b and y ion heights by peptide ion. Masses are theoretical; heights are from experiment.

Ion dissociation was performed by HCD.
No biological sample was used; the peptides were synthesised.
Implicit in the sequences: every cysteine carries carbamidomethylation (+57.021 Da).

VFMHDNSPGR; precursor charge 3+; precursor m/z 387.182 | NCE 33
165.100 5 y(3)++
175.119 25 y(1)
232.140 10 y(2)
247.144 5 b(2)
329.193 35 y(3)
391.681 80 y(7)++
416.176 9 b(7)++
416.225 15 y(4)
457.201 12 y(8)++
530.268 76 y(5)
530.735 5 y(9)++
630.270 3 b(5)
645.295 100 y(6)
782.354 40 y(7)
913.394 3 y(8)

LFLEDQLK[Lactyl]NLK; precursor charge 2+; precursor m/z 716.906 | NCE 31
147.113 100 y(1)
260.197 45 y(2)
261.160 81 b(2)
374.240 48 y(3)
374.244 48 b(3)
503.286 12 b(4)
574.356 48 y(4)
618.313 8 b(5)
687.440 38 y(5)
815.499 34 y(6)
930.525 89 y(7)
1059.568 51 y(8)
1059.572 51 b(8)
1172.652 82 y(9)
1319.721 3 y(10)

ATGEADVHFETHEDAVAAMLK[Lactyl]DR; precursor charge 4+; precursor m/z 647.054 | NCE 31
173.092 70 b(2)
175.119 43 y(1)
230.114 6 b(3)
245.635 2 y(3)++
290.146 14 y(2)
302.177 12 y(4)++
359.156 8 b(4)
367.697 12 y(5)++
391.177 3 b(8)++
403.215 3 y(6)++
430.193 3 b(5)
438.734 3 y(7)++
488.268 5 y(8)++
490.262 76 y(3)
513.883 3 b(14)+++
537.562 5 b(15)+++
570.585 1 b(16)+++
603.346 100 y(4)
644.289 9 b(7)
661.623 1 b(19)+++
680.998 2 y(17)+++
699.318 1 b(20)+++
712.807 5 b(13)++
714.351 5 y(12)++
734.387 62 y(5)
764.875 1 y(13)++
766.023 2 b(21)+++
770.321 38 b(14)++
786.034 4 y(20)+++
805.041 10 y(21)+++
805.424 97 y(6)
805.840 50 b(15)++
829.396 5 y(14)++
838.724 1 y(22)+++
855.374 37 b(16)++
876.461 80 y(7)
890.892 27 b(17)++
902.930 8 y(15)++
926.411 16 b(18)++
928.416 1 b(9)
971.460 13 y(16)++
975.529 17 y(8)
991.931 2 b(19)++
1020.994 2 y(17)++
1046.566 7 y(9)
1048.473 2 b(20)++
1057.458 2 b(10)
1078.507 6 y(18)++
1114.026 2 y(19)++
1158.506 1 b(11)
1161.593 5 y(10)
1178.547 1 y(20)++
1257.582 1 y(22)++
1290.636 4 y(11)
1295.565 1 b(12)
1427.695 1 y(12)

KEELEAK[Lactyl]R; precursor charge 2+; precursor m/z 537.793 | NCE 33
175.119 25 y(1)
258.145 15 b(2)
387.187 15 b(3)
446.272 53 y(3)
450.737 4 b(7)++
500.271 4 b(4)
575.315 90 y(4)
688.399 100 y(5)
817.441 74 y(6)
900.467 5 b(7)

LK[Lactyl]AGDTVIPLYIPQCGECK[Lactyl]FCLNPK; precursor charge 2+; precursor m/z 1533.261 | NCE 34
147.113 22 y(1)
244.166 47 y(2)
314.207 100 b(2)
385.245 46 b(3)
442.266 21 b(4)
557.293 83 b(5)
658.341 41 b(6)
757.409 43 b(7)

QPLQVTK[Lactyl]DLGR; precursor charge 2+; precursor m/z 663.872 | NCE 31
175.119 84 y(1)
226.119 44 b(2)
232.140 34 y(2)
339.203 66 b(3)
345.224 60 y(3)
430.745 3 y(7)++
460.251 34 y(4)
548.306 15 b(9)++
599.843 8 y(10)++
660.367 25 y(5)
761.415 100 y(6)
860.484 74 y(7)
982.520 1 b(8)
988.542 21 y(8)
1101.626 26 y(9)
1152.626 1 b(10)

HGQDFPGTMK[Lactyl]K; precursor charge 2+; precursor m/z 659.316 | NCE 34
147.113 58 y(1)
195.088 95 b(2)
323.146 8 b(3)
347.229 100 y(2)
438.173 50 b(4)
478.269 25 y(3)
585.242 75 b(5)
636.339 22 y(5)
733.391 88 y(6)
739.316 11 b(7)
840.363 21 b(8)
880.460 33 y(7)
971.404 24 b(9)
995.487 19 y(8)
1171.520 17 b(10)
1180.567 65 y(10)

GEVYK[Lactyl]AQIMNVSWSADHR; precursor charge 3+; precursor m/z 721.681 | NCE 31
175.119 100 y(1)
187.071 44 b(2)
286.140 32 b(3)
293.141 1 y(5)++
312.178 49 y(2)
386.180 10 y(6)++
427.205 10 y(3)
429.696 7 y(7)++
449.203 4 b(4)
481.253 1 b(8)++
498.242 9 y(4)
546.773 1 b(9)++
585.274 32 y(5)
601.772 5 y(10)++
649.319 6 b(5)
658.314 8 y(11)++
757.862 14 y(13)++
771.353 13 y(6)
857.920 4 y(14)++
858.385 54 y(7)
939.452 6 y(15)++
957.454 9 y(8)
961.499 7 b(8)
1071.497 24 y(9)
1092.539 2 b(9)
1202.537 23 y(10)
1315.621 9 y(11)
1443.680 4 y(12)
1514.717 4 y(13)

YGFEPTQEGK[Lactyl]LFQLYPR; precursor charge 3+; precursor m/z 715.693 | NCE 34
175.119 41 y(1)
221.092 14 b(2)
272.172 60 y(2)
368.160 15 b(3)
412.227 4 y(6)++
435.235 52 y(3)
497.203 15 b(4)
548.319 55 y(4)
676.378 65 y(5)
695.304 4 b(6)
823.362 7 b(7)
823.446 100 y(6)
936.530 59 y(7)
952.405 9 b(8)
1009.426 7 b(9)
1136.646 5 y(8)
1193.668 19 y(9)
1209.542 14 b(10)
1322.710 4 y(10)

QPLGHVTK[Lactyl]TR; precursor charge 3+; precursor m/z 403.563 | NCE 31
175.119 26 y(1)
226.119 5 b(2)
238.645 1 y(3)++
276.167 17 y(2)
289.169 8 y(4)++
338.703 5 y(5)++
339.203 1 b(3)
407.233 27 y(6)++
435.743 50 y(7)++
476.283 30 y(3)
492.285 43 y(8)++
540.812 3 y(9)++
577.330 100 y(4)
676.399 64 y(5)
813.458 1 y(6)
870.479 3 y(7)

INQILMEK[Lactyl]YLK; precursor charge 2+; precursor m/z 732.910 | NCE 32
147.113 29 y(1)
228.134 46 b(2)
260.197 15 y(2)
356.193 100 b(3)
423.260 18 y(3)
442.233 4 y(6)++
469.277 18 b(4)
498.775 6 y(7)++
623.376 22 y(4)
713.401 1 b(6)
752.419 21 y(5)
842.444 7 b(7)
883.459 40 y(6)
996.543 93 y(7)
1042.560 1 b(8)
1109.627 38 y(8)
1237.686 16 y(9)
1351.729 4 y(10)

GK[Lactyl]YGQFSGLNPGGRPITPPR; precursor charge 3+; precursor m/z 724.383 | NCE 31
175.119 16 y(1)
258.145 99 b(2)
369.224 13 y(3)
377.182 2 b(6)++
421.208 22 b(3)
447.269 1 y(8)++
449.209 7 b(8)++
475.780 2 y(9)++
478.230 11 b(4)
524.307 24 y(10)++
581.328 12 y(11)++
606.288 7 b(5)
637.870 1 y(12)++
666.381 29 y(13)++
668.320 1 b(13)++
680.409 8 y(6)
709.897 75 y(14)++
746.371 1 b(14)++
753.357 2 b(6)
783.431 62 y(15)++
847.460 12 y(16)++
875.971 77 y(17)++
901.963 1 b(17)++
950.489 1 b(18)++
957.503 100 y(18)++
999.016 1 b(19)++
1010.494 2 b(9)
1047.606 1 y(10)
1057.561 3 y(19)++
1161.649 1 y(11)